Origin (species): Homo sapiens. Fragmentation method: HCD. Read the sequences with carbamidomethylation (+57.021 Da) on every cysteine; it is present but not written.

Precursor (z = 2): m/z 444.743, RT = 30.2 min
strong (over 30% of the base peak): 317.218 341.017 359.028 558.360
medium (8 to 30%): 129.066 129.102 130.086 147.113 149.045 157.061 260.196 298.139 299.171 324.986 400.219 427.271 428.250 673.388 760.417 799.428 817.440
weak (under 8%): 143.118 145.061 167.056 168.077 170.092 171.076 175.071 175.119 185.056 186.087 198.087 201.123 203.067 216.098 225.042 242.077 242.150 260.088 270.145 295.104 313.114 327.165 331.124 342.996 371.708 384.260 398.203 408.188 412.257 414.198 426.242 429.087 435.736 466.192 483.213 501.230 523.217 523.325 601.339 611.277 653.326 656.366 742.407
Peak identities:
147.113 y1
260.196 y2
317.218 y3
558.360 y5
673.388 y6
760.417 y7
817.440 y8
129.066 b2
216.098 b3
331.124 b4
129.102 y1-H2O
130.086 y1-NH3
428.250 y4-NH3
656.366 y6-NH3
742.407 y7-H2O
371.708 y7-H2O++
799.428 y8-H2O
400.219 y8-H2O++
198.087 b3-H2O
313.114 b4-H2O
611.277 b7-H2O
435.736 p-H2O++
145.061 internal GS
175.071 internal SD-CO
185.056 internal SD-H2O
186.087 internal QG
203.067 internal SD
242.077 internal GSD-H2O
242.150 internal LQ
260.088 internal GSD
299.171 internal LQG
412.257 internal LQGI
414.198 internal DLQG
Candidates: {"AGSDLQGIK": "99%"}
Monoisotopic mass: 887.4712 Da; Intensity explained: 58%; Bond coverage: 7 of 8